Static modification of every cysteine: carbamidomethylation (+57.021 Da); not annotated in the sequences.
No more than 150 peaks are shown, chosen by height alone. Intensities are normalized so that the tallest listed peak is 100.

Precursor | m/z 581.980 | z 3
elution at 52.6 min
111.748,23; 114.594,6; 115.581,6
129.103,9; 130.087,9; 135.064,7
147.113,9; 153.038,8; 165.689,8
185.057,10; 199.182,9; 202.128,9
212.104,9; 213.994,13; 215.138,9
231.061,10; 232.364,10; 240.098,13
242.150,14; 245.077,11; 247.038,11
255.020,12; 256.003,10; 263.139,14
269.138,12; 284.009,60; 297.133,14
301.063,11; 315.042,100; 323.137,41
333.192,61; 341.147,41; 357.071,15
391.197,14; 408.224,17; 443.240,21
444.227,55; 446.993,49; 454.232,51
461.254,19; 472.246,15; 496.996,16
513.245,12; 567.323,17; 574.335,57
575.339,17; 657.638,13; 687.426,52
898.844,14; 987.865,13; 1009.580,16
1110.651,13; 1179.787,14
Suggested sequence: Q[Deamidated]QTIILDDELIQWK, probability 0.85; else QQ[Deamidated]TIILDDELIQWK, probability 0.05
Formula: C79H126N18O26; Intensity explained: 41%; Backbone bonds with an ion: 6 of 13; Precursor neutral mass: 1742.918 Da; Order not fixed by the main ion series: Q1-I4, I5-E9
Interpreted peaks (first sequence):
- y_1-H2O, 129.10
- y_1-NH3, 130.09
- y_1, 147.11
- b_2-H2O, 240.10
- y_2, 333.19
- b_3-H2O, 341.15
- y_3-H2O, 443.24
- y_3-NH3, 444.23
- b_4-H2O, 454.23
- y_3, 461.25
- b_4, 472.25
- b_5-H2O, 567.32
- y_4, 574.34
- y_4 isotope, 575.34
- y_5, 687.43

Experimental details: Organism of origin: Homo sapiens. Protein cleavage by trypsin. The fragments were produced by HCD.